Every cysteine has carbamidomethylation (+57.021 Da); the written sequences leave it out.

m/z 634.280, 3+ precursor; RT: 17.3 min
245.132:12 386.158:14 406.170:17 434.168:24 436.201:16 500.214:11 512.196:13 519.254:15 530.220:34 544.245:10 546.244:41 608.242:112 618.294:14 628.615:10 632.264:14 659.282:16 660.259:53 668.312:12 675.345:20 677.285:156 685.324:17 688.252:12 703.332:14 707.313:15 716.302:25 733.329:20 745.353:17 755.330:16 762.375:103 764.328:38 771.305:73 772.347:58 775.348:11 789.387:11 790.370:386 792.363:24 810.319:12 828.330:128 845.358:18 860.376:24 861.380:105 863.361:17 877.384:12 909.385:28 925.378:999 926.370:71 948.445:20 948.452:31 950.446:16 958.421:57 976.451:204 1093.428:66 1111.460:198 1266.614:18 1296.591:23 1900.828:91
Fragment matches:
- y3, 436.201
- y5, 608.242
- y6, 771.305
- y6²⁺, 386.158
- y7, 828.330
- y8, 925.378
- y9, 1111.460
- b5, 530.220
- b6, 677.285
- b7, 790.370
- b8, 976.451
- b13²⁺, 733.329
- y5-CH4SO, 544.245
- y6-CH4SO, 707.313
- y7-CH4SO, 764.328
- y7-H2O, 810.319
- y8-CH4SO, 861.380
- b6-H2O, 659.282
- b6-NH3, 660.259
- a7, 762.375
- a8, 948.452
- prec-NH3³⁺, 628.615
- prec, 1900.828
- int. DGNF, 434.168
Possible sequences:
#1 DKDGNFIWPGYGDNM(ox)R (0.99)
Modifications: oxidation on M15
Molecular formula: C83H117N23O27S
Matched intensity: 79%
Bonds covered: 8 of 15
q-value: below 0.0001
Source protein: Phosphoenolpyruvate carboxykinase [GTP] (pckG, A0A2N8IW87)
Location: 507-522
Protein's organism: Akkermansia muciniphila
Residues whose order the peaks leave open: D1-N5, G12-D13, N14-R16

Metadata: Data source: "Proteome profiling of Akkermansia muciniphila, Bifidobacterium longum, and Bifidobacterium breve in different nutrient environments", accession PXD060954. Sampled organism(s): Akkermansia muciniphila ATCC BAA-835. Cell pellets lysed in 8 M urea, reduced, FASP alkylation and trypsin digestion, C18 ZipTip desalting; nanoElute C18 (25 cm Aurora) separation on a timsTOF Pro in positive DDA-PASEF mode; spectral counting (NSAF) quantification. Sample details: strain: ATCC BAA-835; treatment: monoculture; medium: BHI base medium; material: cell pellet; time: 24 h. The proteins were cleaved with trypsin. Instrument of acquisition: timsTOF Pro.